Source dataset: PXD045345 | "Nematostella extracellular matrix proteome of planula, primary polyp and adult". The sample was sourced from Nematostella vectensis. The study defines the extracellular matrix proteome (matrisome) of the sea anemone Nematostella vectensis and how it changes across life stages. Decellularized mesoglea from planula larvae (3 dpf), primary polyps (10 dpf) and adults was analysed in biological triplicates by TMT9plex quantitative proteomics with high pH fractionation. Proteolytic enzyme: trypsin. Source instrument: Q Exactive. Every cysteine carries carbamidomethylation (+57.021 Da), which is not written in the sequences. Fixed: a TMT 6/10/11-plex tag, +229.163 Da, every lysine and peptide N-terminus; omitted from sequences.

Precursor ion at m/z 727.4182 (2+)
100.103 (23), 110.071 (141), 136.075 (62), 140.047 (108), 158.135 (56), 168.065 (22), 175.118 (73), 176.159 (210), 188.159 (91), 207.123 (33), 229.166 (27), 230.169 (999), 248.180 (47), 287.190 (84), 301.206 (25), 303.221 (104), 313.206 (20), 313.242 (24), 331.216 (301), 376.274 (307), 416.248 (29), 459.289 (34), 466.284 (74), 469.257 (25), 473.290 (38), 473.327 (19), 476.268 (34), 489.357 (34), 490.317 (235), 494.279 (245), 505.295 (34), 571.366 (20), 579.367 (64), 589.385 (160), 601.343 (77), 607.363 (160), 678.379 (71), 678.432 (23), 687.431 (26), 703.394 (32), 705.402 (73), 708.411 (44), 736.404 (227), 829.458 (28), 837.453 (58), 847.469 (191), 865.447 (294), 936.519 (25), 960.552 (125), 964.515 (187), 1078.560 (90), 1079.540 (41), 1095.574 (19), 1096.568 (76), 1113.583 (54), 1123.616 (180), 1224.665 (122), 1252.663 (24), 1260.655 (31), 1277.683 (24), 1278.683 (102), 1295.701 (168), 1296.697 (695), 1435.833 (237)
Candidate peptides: {"TYLEEVNK": 0.99}
Chemical formula: C60[13C]8H110N12[15N]2O20
Calculated monoisotopic mass: 1452.8230 Da
Error: -0.8 ppm
Explained intensity: 58%
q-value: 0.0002
Annotated peaks: y1 = 376.274, y2 = 490.317, y3 = 589.385, y5 = 847.469, y6 = 960.552, y7 = 1123.616, b1 = 331.216, b2 = 494.279, b3 = 607.363, b4 = 736.404, b5 = 865.447, b6 = 964.515, b7 = 1078.560, y2-NH3 = 473.290, y5-H2O = 829.458, b2-H2O = 476.268, a1 = 303.221, a2 = 466.284, a3 = 579.367, a4 = 708.411, a5 = 837.453, a6 = 936.519, immonium Y = 136.075, tag ion = 230.169